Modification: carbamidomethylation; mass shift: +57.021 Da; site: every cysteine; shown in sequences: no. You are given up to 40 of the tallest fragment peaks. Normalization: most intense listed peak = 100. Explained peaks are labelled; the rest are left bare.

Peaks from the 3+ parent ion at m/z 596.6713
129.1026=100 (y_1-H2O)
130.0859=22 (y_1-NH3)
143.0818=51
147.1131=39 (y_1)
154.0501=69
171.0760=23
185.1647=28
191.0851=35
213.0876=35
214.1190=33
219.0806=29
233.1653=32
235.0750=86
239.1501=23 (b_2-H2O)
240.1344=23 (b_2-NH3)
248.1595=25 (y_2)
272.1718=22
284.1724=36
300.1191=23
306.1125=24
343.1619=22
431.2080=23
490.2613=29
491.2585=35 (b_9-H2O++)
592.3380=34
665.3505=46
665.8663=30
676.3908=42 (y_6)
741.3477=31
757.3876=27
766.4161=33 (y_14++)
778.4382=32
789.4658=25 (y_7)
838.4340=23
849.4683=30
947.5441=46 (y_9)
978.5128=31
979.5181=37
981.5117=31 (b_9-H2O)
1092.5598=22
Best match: KQPMKDLSALSEVITK (probable, 90%)
Molecular formula: C78H138N20O25S | Calculated mass: 1786.9863 Da | Intensity explained: 32% | Bonds covered: 6 of 15 | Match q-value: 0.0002 | From protein: CDP-Glycerol:Poly(Glycerophosphate) glycerophosphotransferase (ANACAC_00192, B0M990) | Organism: Anaerostipes caccae | Observed mass: 1786.992 Da | Order not shown by the fragments: K1-Q2, P3-L7, S8-A9, S11-I14

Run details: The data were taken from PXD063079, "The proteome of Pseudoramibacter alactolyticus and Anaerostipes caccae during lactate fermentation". The study covers Anaerostipes caccae and Pseudoramibacter alactolyticus. The sample: material: cells; time: mid-exponential phase. Digestion protease: trypsin. MS instrument: Q Exactive | fragmentation: HCD.